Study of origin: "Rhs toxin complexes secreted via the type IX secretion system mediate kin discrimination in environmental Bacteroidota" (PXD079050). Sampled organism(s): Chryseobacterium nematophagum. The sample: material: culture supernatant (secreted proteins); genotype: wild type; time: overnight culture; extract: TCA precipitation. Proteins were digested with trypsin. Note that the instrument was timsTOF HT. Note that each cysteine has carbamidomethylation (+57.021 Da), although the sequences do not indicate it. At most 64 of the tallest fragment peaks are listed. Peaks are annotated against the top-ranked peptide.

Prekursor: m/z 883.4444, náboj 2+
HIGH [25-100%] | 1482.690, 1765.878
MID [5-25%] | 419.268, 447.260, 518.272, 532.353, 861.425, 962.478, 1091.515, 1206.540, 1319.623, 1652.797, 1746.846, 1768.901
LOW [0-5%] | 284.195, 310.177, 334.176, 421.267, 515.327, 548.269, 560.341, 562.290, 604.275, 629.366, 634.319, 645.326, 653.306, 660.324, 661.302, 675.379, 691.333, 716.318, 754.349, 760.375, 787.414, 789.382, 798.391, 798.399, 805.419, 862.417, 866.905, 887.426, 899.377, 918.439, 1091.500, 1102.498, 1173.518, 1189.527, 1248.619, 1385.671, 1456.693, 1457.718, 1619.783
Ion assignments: 310.177 (y2 +YK); 518.272 (y4 +HA); 760.375 (y6 +NQ); 861.425 (y7 +T); 962.478 (y8 +T); 1091.515 (y9 +E); 1206.540 (y10 +D); 1319.623 (y11 +L); 660.324 (y11++); 1482.690 (y12 +Y); 798.391 (y13++ +I); 1652.797 (y14 +G); 284.195 (b3 +IGI); 447.260 (b4 +Y); 560.341 (b5 +L); 675.379 (b6 +D); 1248.619 (b11); 1385.671 (b12 +H); 1456.693 (b13 +A); 1619.783 (b14 +Y); 1189.527 (y10-NH3); 789.382 (y13-H2O++); 419.268 (a4); 532.353 (a5); 1765.878 (p); 334.176 (int(GIY))
Hits:
* IGIYLDETTNQHAYK	confident
Modifications: none
Error: +3.4 ppm
Measured neutral mass: 1764.874 Da
Order not fixed by the main ion series: N10-Q11